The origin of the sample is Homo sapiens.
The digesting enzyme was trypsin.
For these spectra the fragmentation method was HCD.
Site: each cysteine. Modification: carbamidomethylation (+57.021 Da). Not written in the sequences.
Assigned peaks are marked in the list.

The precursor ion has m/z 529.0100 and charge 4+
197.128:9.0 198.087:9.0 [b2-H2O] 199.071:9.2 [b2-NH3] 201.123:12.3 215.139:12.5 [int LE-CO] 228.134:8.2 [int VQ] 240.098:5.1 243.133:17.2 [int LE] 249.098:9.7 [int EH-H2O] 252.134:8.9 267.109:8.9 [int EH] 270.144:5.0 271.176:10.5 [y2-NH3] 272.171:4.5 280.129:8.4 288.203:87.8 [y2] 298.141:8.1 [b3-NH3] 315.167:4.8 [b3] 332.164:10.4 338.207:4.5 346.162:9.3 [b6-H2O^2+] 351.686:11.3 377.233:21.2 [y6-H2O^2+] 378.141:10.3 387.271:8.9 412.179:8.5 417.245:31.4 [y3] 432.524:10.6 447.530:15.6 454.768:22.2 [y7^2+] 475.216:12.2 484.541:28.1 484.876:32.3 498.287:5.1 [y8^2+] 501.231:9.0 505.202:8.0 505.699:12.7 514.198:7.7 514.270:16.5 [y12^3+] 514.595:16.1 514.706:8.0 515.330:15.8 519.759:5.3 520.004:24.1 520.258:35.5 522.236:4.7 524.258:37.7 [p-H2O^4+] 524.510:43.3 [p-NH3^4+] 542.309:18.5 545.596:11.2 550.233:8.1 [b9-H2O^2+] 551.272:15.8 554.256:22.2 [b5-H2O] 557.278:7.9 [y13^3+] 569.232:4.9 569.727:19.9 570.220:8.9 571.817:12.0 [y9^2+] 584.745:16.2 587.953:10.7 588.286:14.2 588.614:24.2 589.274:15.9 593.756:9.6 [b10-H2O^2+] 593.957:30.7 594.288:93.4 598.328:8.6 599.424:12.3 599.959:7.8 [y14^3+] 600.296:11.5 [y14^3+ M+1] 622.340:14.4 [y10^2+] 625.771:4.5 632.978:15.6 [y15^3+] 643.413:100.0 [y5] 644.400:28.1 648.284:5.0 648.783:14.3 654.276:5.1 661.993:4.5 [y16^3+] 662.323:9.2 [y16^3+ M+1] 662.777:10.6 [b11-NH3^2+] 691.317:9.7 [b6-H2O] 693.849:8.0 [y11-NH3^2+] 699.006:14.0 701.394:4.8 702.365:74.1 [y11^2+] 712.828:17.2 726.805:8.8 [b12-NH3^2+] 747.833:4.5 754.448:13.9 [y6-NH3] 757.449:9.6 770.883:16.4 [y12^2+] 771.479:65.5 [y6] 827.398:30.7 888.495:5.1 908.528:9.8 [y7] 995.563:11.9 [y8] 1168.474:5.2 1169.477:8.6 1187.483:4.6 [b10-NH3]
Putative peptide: QSVQEHCTFSHQLLELR with an M+1 precursor
How sure: 80%
Next best: QSVQ[Deamidated]EHCTFSHQLLELR (confidence 5%)
Taxon: Homo sapiens